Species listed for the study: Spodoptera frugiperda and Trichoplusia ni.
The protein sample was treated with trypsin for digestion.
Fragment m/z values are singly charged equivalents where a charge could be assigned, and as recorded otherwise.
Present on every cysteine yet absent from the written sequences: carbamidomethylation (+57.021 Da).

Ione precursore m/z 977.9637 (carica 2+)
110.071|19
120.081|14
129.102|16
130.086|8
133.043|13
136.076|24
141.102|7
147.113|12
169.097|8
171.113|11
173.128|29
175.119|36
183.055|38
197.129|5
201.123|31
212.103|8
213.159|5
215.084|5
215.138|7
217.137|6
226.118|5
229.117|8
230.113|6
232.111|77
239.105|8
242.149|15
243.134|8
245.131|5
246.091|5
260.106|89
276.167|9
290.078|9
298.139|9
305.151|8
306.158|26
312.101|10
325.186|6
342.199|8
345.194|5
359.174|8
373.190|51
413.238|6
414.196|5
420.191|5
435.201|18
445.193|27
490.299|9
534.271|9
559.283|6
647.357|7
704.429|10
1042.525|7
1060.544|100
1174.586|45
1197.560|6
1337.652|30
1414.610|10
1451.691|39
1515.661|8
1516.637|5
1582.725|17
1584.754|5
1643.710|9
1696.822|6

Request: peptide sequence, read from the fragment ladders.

The precursor appears at m/z 977.9637 with charge 2+; its neutral mass is 1953.913 Da.

y series, C-terminal end first, starting from the mass of water plus a proton (19.018):
y1 175.119: +156.101 = R
y2 306.158: +131.039 = M
y3 435.201: +129.043 = E
y4 534.271: +99.070 = V
y5 647.357: +113.086 = L/I
y(n) 1060.544: +413.187 = residues left unassigned
y(n) 1174.586: +114.042 = N
y(n) 1337.652: +163.066 = Y
y(n) 1451.691: +114.039 = N
y(n) 1582.725: +131.034 = M
From the final y ion to the whole peptide (MH+): 372.20 = residues left unassigned

The b series is read from the N-terminus and starts from a proton (1.007):
b2 260.106: +259.099 = a gap that may be C(+57.02) + V, or M + Q (this step gives no order)
b3 373.190: +113.084 = L/I

The steps fix [gap 259.099]LMNYN[gap 413.187]LVEMR, where a mass stands for residues that they leave open. Read L as L or I.

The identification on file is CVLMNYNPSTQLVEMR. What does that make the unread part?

259.099 = C[Carbamidomethyl]V (calculated 259.099)
413.187 = PSTQ (calculated 413.191)
The whole peptide comes to 1953.911 Da, against 1953.913 measured.

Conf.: 99%
Ions assigned: 1060.544 y9, 260.106 b2, 232.111 a2, 373.190 b3, 1174.586 y10, 1451.691 y12, 175.119 y1, 201.123 VE-CO internal, 1337.652 y11, 306.158 y2, 136.076 imm. Y, 435.201 y3, 1582.725 y13, 242.149 QL internal, 133.043 a1, 534.271 y4, 342.199 LVE internal, 359.174 LMN internal, 212.103 NP internal, 229.117 VE internal, 647.357 y5, 1042.525 y9-H2O, 217.137 LM-CO internal, 230.113 TQ internal, 246.091 MN internal, 213.159 VL internal, 345.194 a3, 245.131 LM internal, 414.196 PSTQ internal